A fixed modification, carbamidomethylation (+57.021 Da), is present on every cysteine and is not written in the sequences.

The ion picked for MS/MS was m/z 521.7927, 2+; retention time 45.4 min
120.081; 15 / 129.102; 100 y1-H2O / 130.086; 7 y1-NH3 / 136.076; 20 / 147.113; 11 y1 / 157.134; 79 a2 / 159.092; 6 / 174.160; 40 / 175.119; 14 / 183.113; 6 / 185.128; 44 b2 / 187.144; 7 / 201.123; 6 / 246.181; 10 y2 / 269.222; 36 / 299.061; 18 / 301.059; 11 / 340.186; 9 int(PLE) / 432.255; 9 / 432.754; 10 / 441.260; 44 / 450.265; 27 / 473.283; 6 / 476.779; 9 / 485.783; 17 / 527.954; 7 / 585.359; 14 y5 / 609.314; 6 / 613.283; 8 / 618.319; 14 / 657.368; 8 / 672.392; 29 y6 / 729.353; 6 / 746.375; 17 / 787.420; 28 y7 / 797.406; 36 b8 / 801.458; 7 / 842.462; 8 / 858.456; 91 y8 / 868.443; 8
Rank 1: ALADSPLEVK, probability 99%
Modified residues: none; Theoretical neutral mass: 1041.5706 Da; Error: +0.2 ppm; Share of listed intensity explained: 54%; Observed mass: 1041.571 Da

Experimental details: The protease used was trypsin. Instrument = Q Exactive HF.